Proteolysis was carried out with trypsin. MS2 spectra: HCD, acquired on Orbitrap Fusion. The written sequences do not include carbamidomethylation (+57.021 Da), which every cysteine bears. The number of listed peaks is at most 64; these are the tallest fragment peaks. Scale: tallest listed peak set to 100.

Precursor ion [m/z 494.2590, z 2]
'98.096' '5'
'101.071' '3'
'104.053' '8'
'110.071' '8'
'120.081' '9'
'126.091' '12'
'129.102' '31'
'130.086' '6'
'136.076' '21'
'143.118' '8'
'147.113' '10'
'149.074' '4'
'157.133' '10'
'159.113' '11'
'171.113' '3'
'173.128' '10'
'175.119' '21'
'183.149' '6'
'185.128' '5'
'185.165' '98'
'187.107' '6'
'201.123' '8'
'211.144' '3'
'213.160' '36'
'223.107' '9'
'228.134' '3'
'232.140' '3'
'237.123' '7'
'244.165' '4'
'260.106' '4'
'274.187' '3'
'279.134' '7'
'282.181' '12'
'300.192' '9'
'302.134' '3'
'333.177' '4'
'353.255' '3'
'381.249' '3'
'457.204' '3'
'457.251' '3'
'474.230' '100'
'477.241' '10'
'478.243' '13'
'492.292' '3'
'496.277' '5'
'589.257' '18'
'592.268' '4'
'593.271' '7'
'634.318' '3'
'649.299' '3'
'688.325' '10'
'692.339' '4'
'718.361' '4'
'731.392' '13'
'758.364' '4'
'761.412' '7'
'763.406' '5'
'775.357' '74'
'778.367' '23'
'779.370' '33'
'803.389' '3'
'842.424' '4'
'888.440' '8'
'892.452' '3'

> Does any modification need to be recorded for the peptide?
No, none to report.

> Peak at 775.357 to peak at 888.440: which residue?
The spacing comes out at 113.083. That corresponds to leucine or isoleucine (L/I), residue mass 113.084.

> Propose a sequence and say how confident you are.
VLSVDPSDR, probability 99%

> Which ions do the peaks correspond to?
474.230 → y(4)
185.165 → a(2)
775.357 → y(7)
213.160 → b(2)
175.119 → y(1)
589.257 → y(5)
282.181 → b(3)-H2O
159.113 → internal SV-CO
688.325 → y(6)
173.128 → internal LS-CO
300.192 → b(3)
888.440 → y(8)
201.123 → internal LS
187.107 → internal SV
496.277 → b(5)-H2O
302.134 → internal SVD
457.204 → y(4)-NH3
381.249 → b(4)-H2O

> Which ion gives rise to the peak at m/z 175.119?
m/z 175.119 is identified as y(1), representing the last residue (R), charge 1+.

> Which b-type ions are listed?
b2 and b3.

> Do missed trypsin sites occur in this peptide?
No missed cleavages.